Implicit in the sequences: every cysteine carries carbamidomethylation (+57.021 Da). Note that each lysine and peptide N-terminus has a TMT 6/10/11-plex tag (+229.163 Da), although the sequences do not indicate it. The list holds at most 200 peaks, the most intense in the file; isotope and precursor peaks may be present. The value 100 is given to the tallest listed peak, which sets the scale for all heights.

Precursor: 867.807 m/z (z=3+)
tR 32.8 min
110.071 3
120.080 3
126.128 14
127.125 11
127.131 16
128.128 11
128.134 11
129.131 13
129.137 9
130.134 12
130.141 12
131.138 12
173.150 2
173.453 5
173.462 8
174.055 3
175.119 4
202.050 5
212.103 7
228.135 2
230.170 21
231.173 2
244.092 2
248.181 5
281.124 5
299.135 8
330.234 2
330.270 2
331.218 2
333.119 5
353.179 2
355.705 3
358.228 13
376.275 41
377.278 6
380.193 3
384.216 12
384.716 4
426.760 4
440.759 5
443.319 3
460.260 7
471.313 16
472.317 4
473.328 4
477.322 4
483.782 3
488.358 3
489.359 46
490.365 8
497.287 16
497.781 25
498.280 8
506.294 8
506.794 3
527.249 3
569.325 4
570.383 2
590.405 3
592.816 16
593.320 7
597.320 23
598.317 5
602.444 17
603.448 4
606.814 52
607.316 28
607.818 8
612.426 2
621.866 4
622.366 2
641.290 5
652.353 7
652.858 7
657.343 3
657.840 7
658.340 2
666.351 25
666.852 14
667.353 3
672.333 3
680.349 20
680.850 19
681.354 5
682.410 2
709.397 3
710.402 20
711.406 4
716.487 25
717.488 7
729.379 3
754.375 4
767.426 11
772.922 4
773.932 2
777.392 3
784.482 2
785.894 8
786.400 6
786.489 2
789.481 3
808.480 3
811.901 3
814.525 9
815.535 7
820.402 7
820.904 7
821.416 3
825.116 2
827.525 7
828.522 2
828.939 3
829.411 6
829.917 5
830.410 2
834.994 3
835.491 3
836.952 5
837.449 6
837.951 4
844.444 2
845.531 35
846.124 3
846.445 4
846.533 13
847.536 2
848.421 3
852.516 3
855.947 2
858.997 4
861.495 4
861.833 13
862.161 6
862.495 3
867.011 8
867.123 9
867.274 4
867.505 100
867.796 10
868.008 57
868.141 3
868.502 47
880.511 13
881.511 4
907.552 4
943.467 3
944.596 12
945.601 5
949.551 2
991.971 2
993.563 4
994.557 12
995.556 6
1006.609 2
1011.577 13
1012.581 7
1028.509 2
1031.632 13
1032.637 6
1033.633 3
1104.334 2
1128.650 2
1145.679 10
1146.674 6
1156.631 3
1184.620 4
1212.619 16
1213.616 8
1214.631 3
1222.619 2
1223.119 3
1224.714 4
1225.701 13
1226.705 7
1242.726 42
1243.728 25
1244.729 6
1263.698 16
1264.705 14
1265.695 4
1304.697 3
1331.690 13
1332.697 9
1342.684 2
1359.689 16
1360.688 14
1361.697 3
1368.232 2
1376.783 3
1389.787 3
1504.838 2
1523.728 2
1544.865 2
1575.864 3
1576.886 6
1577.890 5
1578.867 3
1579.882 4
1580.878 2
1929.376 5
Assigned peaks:
y1+ +K	376.28
y2+ +L	489.36
y3+ +I	602.44
y4+ +N	716.49
y5+ +E	845.53
y6+ +V	944.60
y7+ +S	1031.63
y8+ +N	1145.68
y9+ +P	1242.73
y9++	621.87
y10+ +F	1389.79
b1+ +T	331.22
b2+ +E	460.26
b3+ +H	597.32
b4+ +L	710.40
b4++	355.71
b5+ +G	767.43
b5++	384.22
b6+ +L	880.51
b6++	440.76
b7+ +N	994.56
b7++	497.78
b8+ +W[Dioxidation]	1212.62
b8++	606.81
b9+ +F	1359.69
b9++	680.35
b11++ +PN	785.89
b12++ +S	829.41
b14++ +VE	943.47
y5-H2O+	827.53
y8-NH3+	1128.65
y9-H2O+	1224.71
y9-NH3+	1225.70
b12-H2O++	820.40
b15-NH3++	991.97
a3+	569.33
a4+	682.41
a6+	852.52
a8+	1184.62
a9+	1331.69
internal PN	212.10
internal LN	228.14
internal EN	244.09
internal PNS-H2O	281.12
internal PNS	299.14
internal NW[Dioxidation]	333.12
internal EHL	380.19
internal PNSVE	527.25
internal PNSVEN	641.29
imm(H)	110.07
imm(F)	120.08
tag ion	230.17
reporter ion	126.13
reporter ion	127.13
reporter ion	127.13
reporter ion	128.13
reporter ion	128.13
reporter ion	129.13
reporter ion	129.14
reporter ion	130.13
reporter ion	130.14
reporter ion	131.14
tag ion 13C	231.17
y1+ 13C	377.28
b5++ 13C	384.72
y2+ 13C	490.37
b7++ 13C	498.28
y3+ 13C	603.45
b8++ 13C	607.32
b8++ 13C2	607.82
y9++ 13C	622.37
b9++ 13C	680.85
b9++ 13C2	681.35
b4+ 13C	711.41
y4+ 13C	717.49
b11++ 13C	786.40
b12-H2O++ 13C	820.90
y5-H2O+ 13C	828.52
b12++ 13C	829.92
y5+ 13C	846.53
y5+ 13C2	847.54
b6+ 13C	881.51
y6+ 13C	945.60
b7+ 13C	995.56
y7+ 13C	1032.64
y7+ 13C2	1033.63
y8+ 13C	1146.67
b8+ 13C	1213.62
y9-NH3+ 13C	1226.71
y9+ 13C	1243.73
y9+ 13C2	1244.73
a9+ 13C	1332.70
b9+ 13C	1360.69
b9+ 13C2	1361.70
Proposed peptide: TEHLGLNW[Dioxidation]FPNSVENILK
Certainty: 90%
Modifications: dioxidation on W8; Molecular formula: C113[13C]8H187N27[15N]2O34; Calculated mass: 2600.4004 Da; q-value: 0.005; From protein: Proteasome activator complex subunit 4 (PSME4, Q14997); Position in protein: 157-174; Species: Homo sapiens; Stretches of unproven order: none

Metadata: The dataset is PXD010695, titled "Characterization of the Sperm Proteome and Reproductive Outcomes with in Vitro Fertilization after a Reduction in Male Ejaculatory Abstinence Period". The specimen is from Homo sapiens. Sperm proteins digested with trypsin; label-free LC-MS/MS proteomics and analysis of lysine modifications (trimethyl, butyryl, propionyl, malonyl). Recorded for this sample: material: sperm from semen; clinical group: normal. The peptides result from digestion with trypsin. The fragmentation method was HCD, and the measurements were made on Orbitrap Fusion.